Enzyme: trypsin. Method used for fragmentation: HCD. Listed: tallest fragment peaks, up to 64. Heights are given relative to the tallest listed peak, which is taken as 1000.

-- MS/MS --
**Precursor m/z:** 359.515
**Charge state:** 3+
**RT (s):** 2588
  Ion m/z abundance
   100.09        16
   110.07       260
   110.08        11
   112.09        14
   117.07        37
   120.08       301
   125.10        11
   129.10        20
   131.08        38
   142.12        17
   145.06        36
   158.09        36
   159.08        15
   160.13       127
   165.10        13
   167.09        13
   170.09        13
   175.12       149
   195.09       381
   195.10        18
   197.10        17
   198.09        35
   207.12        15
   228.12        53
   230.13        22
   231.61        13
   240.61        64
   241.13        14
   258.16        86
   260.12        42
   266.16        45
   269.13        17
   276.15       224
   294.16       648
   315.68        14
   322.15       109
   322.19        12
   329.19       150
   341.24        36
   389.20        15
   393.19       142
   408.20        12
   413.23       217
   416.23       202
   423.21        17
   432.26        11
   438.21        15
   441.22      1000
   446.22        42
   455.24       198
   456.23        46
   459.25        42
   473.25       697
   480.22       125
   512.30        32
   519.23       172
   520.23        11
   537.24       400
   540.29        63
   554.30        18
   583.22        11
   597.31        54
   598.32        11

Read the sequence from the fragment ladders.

The neutral mass is 1075.523 Da for the 3+ precursor at m/z 359.515.

y ions read from the C-terminal end; the starting point is water plus a proton (19.018):
y1 175.12: +156.10 = R
y2 322.15: +147.03 = M(+15.99)
y3 393.19: +71.04 = A
y4 480.22: +87.03 = S
y5 537.24: +57.02 = G
The last y ion falls 539.29 short of MH+, which corresponds to residues not identified by this step

The b ladder begins at 1.007 (a proton) and is read from the N-terminus:
b2 195.09: +194.08 = a mass that would fit G + H
b3 294.16: +99.07 = V
b4 441.22: +147.06 = F
b5 540.29: +99.07 = V
b6 597.31: +57.02 = G

Putting the steps together: <gap 194.08>VFVGSAM[Oxidation]R. This is not a full sequence.

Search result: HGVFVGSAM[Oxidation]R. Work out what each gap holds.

194.08: HG, 194.080 by calculation
Its calculated mass is 1075.523 Da, and the precursor gives 1075.523.

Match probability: 99%
Peak assignments:
  110.07 imm H
  112.09 imm R-NH3
  117.07 internal-GS-CO
  120.08 imm F
  131.08 internal-SA-CO
  145.06 internal-GS
  158.09 y1-NH3
  159.08 internal-SA
  165.10 y3-CH4SO^2+
  167.09 a2
  175.12 y1
  195.09 b2
  197.10 y3^2+
  231.61 y4-H2O^2+
  240.61 y4^2+
  258.16 y2-CH4SO
  260.12 y5-H2O^2+
  266.16 a3
  269.13 y5^2+
  276.15 b3-H2O
  294.16 b3
  322.15 y2
  329.19 y3-CH4SO
  393.19 y3
  413.23 a4
  416.23 y4-CH4SO
  423.21 b4-H2O
  441.22 b4
  473.25 y5-CH4SO
  480.22 y4
  512.30 a5
  519.23 y5-H2O
  537.24 y5
  540.29 b5
  597.31 b6